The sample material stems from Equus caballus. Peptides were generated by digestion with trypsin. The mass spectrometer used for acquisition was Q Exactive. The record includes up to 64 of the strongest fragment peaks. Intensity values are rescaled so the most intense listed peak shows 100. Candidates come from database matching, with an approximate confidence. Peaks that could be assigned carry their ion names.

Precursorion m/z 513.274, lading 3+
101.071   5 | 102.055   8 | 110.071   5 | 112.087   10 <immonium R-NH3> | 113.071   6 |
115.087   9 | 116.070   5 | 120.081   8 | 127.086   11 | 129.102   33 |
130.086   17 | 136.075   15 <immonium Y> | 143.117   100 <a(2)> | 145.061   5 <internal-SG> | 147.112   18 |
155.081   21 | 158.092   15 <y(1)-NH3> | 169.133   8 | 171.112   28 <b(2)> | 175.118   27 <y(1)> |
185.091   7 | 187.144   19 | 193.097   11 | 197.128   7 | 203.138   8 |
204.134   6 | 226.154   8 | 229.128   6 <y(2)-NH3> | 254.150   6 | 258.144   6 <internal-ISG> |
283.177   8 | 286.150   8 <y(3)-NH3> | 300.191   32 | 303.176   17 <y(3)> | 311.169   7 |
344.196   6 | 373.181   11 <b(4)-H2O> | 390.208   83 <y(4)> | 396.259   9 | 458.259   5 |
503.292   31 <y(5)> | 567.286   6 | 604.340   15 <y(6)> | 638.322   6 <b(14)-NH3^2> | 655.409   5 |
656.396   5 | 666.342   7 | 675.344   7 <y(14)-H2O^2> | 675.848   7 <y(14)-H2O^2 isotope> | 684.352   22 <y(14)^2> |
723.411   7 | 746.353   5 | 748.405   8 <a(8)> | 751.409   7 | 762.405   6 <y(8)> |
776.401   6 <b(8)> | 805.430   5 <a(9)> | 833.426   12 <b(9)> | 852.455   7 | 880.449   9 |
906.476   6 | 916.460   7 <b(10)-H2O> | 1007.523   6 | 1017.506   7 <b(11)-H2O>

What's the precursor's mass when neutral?
A neutral mass of 1536.800 Da follows from (m/z − 1.00728) × 3.

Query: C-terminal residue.
Residue: arginine (R).

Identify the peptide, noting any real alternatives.
1. GLGYRGTAGTTISGAR | near certain

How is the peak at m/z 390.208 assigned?
m/z 390.208: y(4), the last 4 residues (SGAR), charge 1+.

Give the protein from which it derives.
Coagulation factor XII (F12, F7DGR1), residues 222 to 237.

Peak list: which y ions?
y1, y3, y4, y5, y6, y8 and y14.